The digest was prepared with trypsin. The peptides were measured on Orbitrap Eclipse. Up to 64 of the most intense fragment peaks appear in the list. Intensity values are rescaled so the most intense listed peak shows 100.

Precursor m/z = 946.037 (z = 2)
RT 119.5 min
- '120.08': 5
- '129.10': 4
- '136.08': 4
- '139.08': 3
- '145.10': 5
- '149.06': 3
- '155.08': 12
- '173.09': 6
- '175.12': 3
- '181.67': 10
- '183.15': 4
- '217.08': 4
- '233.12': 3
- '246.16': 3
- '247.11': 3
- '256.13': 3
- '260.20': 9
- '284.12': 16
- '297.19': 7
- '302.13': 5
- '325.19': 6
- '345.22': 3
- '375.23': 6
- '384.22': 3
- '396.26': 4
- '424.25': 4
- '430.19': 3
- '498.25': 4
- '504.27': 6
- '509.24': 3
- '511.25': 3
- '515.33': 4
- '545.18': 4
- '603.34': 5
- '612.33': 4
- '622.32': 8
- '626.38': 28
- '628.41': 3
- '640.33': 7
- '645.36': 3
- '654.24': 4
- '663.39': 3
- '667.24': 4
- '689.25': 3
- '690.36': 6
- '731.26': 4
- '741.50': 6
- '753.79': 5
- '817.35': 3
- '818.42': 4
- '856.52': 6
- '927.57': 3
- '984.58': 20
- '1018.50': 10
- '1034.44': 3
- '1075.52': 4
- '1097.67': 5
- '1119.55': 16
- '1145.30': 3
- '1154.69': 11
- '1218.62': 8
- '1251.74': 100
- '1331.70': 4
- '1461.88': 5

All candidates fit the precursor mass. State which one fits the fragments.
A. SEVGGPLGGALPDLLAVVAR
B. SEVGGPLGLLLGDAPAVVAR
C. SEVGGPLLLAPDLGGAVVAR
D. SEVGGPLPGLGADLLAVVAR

Best fit: D
Ion types: b and y; matched: 13 for A, 10 for B, 10 for C and 17 for D.

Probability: 99%
Peaks accounted for:
155.08,internal GP
175.12,y1
217.08,b2
246.16,y2
325.19,internal GGPL
345.22,y3
430.19,b5
509.24,b6-H2O
515.33,y5
612.33,a7
622.32,b7-H2O
626.38,y13^2
628.41,y6
640.33,b7
741.50,y7
856.52,y8
927.57,y9
984.58,y10
1097.67,y11
1154.69,y12
1251.74,y13
1461.88,y15